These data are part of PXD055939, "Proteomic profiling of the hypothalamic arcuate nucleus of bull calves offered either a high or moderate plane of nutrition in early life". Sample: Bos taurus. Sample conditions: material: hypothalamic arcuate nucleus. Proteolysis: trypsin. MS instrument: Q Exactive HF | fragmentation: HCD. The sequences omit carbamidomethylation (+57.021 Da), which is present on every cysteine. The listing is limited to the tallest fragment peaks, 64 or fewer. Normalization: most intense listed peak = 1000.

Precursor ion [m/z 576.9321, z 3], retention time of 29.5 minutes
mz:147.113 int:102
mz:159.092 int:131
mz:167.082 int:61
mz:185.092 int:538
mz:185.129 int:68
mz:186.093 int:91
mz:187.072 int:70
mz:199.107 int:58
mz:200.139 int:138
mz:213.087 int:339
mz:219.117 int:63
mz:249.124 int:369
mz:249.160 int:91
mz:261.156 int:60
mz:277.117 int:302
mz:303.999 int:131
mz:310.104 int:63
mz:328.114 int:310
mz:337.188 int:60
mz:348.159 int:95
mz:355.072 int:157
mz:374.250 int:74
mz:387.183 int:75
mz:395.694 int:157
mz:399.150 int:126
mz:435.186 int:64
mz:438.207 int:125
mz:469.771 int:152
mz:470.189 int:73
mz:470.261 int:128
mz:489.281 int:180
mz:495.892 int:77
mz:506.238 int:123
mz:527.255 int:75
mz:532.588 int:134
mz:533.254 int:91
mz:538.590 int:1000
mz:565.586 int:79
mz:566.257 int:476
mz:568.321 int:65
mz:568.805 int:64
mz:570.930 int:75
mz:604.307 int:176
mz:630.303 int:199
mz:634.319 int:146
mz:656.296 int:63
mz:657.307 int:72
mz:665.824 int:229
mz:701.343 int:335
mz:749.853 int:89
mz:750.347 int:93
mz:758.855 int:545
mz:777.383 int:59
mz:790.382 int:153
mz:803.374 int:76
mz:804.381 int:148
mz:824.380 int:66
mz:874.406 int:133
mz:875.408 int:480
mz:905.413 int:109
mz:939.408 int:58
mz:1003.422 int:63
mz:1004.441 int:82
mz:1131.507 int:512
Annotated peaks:
y14+++: 538.590
y13++: 758.855
a2+: 185.092
y9+: 1131.507
y9++: 566.257
b2+: 213.087
y12++: 701.343
b3+: 328.114
y11++: 665.824
y10++: 630.303
y4+: 489.281
y5+: 604.307
y6++: 395.694
y6+: 790.382
y2-H2O+: 200.139
imm(W): 159.092
b4+: 399.150
y13+++: 506.238
y7+: 905.413
y1+: 147.113
y13-NH3++: 750.347
a2+ 13C: 186.093
y13-H2O++: 749.853
y6-NH3++: 387.183
parent-H2O+++: 570.930
y3+: 374.250
b5+: 470.189
y11-NH3++: 657.307
int DA: 187.072
b8+: 824.380
b3-H2O+: 310.104
b9+: 939.408
Sequence: DPDAAKPEDWDDRAK
Confidence in the match: firm, 99%
PTMs: none
Molecular formula: C73H109N21O28
Theoretical neutral mass: 1727.7751 Da
Error: -0.4 ppm
Share of listed intensity explained: 64%
Organism: Bos taurus
Observed mass: 1727.774 Da